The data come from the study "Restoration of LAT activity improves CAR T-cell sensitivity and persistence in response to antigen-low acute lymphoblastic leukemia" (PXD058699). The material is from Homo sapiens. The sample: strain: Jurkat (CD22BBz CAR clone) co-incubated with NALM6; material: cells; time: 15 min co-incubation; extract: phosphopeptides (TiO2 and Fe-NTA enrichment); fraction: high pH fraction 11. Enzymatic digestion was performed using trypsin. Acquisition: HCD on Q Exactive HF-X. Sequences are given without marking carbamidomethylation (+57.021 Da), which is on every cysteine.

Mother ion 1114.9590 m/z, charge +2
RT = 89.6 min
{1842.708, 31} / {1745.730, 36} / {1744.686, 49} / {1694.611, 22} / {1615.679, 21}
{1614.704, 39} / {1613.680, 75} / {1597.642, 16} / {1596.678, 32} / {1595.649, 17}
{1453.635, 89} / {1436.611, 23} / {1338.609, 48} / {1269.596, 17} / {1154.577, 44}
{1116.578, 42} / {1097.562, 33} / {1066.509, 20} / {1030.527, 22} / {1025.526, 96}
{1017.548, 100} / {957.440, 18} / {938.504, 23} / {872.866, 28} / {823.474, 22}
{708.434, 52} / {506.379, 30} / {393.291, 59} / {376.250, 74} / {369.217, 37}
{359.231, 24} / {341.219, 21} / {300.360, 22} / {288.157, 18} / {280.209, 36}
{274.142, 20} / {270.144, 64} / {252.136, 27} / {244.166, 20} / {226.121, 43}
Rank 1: LSSVMCDS[Phospho]DESDDSDILVR[Label:13C(6)]
Confidence in the match: 99%
Molecular formula: C78[13C]6H140N23O41PS2
Mass error: +3.5 ppm
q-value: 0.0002
Protein: Coiled-coil domain-containing protein 82 (CCDC82, Q8N4S0)
Protein positions: 185-203
Residues whose order the peaks leave open: L1-S3, M5-D7, S14-D15, V18-R19
Annotation:
{1842.708, 31} y(15) / {1745.730, 36} unknown / {1744.686, 49} y(15)-H3PO4 / {1694.611, 22} y(14)-NH3 / {1615.679, 21} unknown
{1614.704, 39} unknown / {1613.680, 75} y(14)-H3PO4 / {1597.642, 16} unknown / {1596.678, 32} unknown / {1595.649, 17} unknown
{1453.635, 89} y(13)-H3PO4 / {1436.611, 23} y(12) / {1338.609, 48} y(12)-H3PO4 / {1269.596, 17} y(11) / {1154.577, 44} y(10)
{1116.578, 42} unknown / {1097.562, 33} unknown / {1066.509, 20} unknown / {1030.527, 22} unknown / {1025.526, 96} y(9)
{1017.548, 100} unknown / {957.440, 18} unknown / {938.504, 23} y(8) / {872.866, 28} y(15)-H3PO4++ / {823.474, 22} y(7)
{708.434, 52} y(6) / {506.379, 30} y(4) / {393.291, 59} y(3) / {376.250, 74} unknown / {369.217, 37} b(4)-H2O
{359.231, 24} unknown / {341.219, 21} unknown / {300.360, 22} unknown / {288.157, 18} b(3) / {280.209, 36} y(2)
{274.142, 20} internal SSV / {270.144, 64} b(3)-H2O / {252.136, 27} unknown / {244.166, 20} unknown / {226.121, 43} unknown